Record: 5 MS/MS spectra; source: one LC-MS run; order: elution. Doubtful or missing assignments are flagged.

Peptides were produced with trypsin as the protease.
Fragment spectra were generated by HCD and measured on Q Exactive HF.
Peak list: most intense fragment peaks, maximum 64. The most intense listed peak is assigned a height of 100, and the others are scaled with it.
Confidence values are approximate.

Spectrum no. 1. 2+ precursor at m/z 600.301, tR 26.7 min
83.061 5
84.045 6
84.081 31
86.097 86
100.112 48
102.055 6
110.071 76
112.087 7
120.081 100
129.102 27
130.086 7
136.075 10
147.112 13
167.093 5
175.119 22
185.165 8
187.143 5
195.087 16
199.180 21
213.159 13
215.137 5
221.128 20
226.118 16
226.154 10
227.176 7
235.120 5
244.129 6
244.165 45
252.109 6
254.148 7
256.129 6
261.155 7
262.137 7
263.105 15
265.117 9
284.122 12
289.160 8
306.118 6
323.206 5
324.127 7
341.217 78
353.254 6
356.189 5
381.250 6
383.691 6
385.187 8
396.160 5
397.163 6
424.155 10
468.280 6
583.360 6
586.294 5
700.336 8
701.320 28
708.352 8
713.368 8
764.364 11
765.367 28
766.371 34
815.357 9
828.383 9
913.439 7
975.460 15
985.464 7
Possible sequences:
  ITGINN(+0.98)PNEAR [45%]
  ITGIN(+0.98)NPNEAR [25%]
Assigned peaks (top candidate): 86.097 [Imm-L/I]; 244.165 [a3]; 701.320 [y6]; 175.119 [y1]; 815.357 [y7]; 985.464 [y9]; 112.087 [Imm-R-17]; 254.148 [b3-18]; 84.045 [Imm-E-18]; 102.055 [Imm-E]; 586.294 [y5]; 215.137 [b2]; 187.143 [a2]

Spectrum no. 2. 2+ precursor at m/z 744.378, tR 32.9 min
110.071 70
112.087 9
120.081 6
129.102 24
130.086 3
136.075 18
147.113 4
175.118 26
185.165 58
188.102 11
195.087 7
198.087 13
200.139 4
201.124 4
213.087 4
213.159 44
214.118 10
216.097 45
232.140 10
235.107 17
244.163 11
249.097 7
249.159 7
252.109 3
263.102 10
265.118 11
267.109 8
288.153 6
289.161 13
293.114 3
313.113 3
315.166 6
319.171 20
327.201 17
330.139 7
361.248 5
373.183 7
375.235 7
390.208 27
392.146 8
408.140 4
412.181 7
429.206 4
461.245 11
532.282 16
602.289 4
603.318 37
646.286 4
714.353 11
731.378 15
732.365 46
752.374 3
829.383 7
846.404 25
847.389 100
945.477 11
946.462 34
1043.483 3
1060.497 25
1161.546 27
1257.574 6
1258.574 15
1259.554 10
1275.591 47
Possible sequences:
  LVNTNVDQ(+0.98)AAAASGR [85%]
  LVNTN(+0.98)VDQAAAASGR [10%]
Mods: deamidation on Q8; Cleavages seen: 13 of 14
Assigned peaks (top candidate): 847.389 [y9]; 185.165 [a2]; 1275.591 [y13]; 732.365 [y8]; 216.097 [int(NT)]; 213.159 [b2]; 603.318 [y7]; 946.462 [y10]; 1161.546 [y12]; 390.208 [y4]; 175.118 [y1]; 1060.497 [y11]; 319.171 [y3]; 327.201 [b3]; 532.282 [y6]; 1258.574 [y13-17]; 198.087 [int(NT-18)]; 714.353 [y8-18]; 188.102 [int(NT-28)]; 461.245 [y5]; 214.118 [int(VN)]; 232.140 [y2]; 112.087 [Imm-R-17]; 829.383 [y9-18]; 330.139 [int(NTN)]; 373.183 [y4-17]; 315.166 [int(VNT)]; 1257.574 [y13-18]; 429.206 [int(VNTN)]; 1043.483 [y11-17]

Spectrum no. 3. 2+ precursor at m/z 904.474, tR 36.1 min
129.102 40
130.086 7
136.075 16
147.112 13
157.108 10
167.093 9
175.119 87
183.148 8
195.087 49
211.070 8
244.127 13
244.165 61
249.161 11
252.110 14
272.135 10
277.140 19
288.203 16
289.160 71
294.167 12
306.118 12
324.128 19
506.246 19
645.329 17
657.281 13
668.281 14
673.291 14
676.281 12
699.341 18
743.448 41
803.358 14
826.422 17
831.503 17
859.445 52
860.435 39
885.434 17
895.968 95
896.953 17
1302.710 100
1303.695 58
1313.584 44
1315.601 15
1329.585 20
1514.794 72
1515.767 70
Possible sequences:
  RHPDLVISSQGSNQ(+0.98)LR [55%]
  RHPDLVISSQ(+0.98)GSNQLR [30%]
Assigned peaks (top candidate): 1302.710 [y12]; 895.968 [precursor-17^2+]; 175.119 [y1]; 277.140 [b2-17]; 506.246 [b4]; 826.422 [y15^2+]; 288.203 [y2]; 294.167 [b2]; 157.108 [y1-18]

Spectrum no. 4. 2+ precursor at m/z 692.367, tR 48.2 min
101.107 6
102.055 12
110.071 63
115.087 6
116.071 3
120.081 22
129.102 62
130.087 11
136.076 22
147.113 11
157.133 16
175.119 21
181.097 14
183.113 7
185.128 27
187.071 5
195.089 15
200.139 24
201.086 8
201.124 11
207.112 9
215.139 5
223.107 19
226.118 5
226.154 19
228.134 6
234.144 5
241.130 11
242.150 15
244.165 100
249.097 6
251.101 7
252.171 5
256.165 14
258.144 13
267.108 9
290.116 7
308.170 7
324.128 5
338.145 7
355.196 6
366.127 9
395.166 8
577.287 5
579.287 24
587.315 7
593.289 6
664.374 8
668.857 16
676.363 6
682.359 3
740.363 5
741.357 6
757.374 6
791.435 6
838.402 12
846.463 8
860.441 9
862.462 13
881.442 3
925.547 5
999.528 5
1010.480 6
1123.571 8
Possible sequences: not identified

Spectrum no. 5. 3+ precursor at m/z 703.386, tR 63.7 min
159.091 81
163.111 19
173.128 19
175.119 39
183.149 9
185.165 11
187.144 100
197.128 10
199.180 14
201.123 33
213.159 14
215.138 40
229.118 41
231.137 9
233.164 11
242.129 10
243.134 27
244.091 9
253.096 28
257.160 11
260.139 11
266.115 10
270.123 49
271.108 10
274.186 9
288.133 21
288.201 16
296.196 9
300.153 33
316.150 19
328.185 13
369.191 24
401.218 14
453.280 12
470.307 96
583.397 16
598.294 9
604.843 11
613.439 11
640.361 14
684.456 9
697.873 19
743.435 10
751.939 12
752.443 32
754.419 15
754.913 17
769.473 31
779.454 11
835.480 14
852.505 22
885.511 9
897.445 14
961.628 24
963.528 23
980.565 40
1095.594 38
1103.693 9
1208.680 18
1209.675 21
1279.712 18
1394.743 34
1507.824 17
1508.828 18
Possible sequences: no confident match